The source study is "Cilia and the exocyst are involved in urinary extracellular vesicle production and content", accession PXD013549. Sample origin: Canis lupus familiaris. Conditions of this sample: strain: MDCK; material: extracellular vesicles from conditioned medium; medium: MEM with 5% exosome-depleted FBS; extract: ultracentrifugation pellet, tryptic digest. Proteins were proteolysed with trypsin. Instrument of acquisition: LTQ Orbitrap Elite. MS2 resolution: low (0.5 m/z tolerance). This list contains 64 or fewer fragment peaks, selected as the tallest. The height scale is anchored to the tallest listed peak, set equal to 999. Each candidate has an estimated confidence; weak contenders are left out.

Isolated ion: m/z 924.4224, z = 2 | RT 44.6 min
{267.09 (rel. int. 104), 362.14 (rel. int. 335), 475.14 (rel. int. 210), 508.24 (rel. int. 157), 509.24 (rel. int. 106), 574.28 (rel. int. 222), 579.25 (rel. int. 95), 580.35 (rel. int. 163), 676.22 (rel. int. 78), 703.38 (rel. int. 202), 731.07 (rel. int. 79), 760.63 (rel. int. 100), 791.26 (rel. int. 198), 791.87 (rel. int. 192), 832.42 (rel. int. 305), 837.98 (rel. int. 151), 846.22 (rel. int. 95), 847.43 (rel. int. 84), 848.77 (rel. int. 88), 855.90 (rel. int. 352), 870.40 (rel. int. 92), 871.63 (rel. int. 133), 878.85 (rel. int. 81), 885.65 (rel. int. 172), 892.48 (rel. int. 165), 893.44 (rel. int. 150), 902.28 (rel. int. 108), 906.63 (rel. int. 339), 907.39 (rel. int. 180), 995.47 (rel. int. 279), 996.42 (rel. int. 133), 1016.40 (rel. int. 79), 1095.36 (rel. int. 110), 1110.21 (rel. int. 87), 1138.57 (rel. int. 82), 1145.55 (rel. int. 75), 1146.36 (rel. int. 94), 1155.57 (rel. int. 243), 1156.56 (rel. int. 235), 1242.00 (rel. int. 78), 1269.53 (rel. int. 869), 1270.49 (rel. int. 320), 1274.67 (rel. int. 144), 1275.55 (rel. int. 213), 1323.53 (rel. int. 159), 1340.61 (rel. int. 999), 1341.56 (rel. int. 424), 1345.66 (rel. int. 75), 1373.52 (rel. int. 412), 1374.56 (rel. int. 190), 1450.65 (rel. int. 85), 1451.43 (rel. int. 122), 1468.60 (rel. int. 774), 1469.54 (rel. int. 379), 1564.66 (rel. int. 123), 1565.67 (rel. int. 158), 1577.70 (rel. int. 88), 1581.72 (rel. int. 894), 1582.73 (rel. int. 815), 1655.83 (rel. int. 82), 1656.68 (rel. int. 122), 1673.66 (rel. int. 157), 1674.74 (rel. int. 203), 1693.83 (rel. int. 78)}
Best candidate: HELQANC[Carbamidomethyl]YEEVK[Carbamidomethyl]DR
Est. probability: 0.45
Also possible: HELQANC[Carbamidomethyl]YEEVKD[Carbamidomethyl]R, probability 0.25; none of these, probability 0.30
Same sequence; the site is what is uncertain.
Measured neutral mass: 1846.830 Da
Annotated peaks for the leading candidate: y10 1340.61, y12 1581.72, y9 1269.53, y12 isotope 1582.73, y11 1468.60, y10 isotope 1341.56, b11 1373.52, y11 isotope 1469.54, y13^2 855.90, b3-H2O 362.14, y9 isotope 1270.49, y6 832.42, y7 995.47, y8 1155.57, y4 574.28, y3 475.14, b13 isotope 1674.74, y5 703.38, y12^2 791.87, b11 isotope 1374.56, y10-NH3 1323.53, b4 508.24, b13 1673.66, y7 isotope 996.42, y12-NH3 1564.66, b13-NH3 1656.68, b2 267.09, b5 579.25, y11-H2O 1450.65, y8-NH3 1138.57, b8 1016.40, y13-NH3 1693.83, b6-NH3 676.22, b9 1145.55, a11 1345.66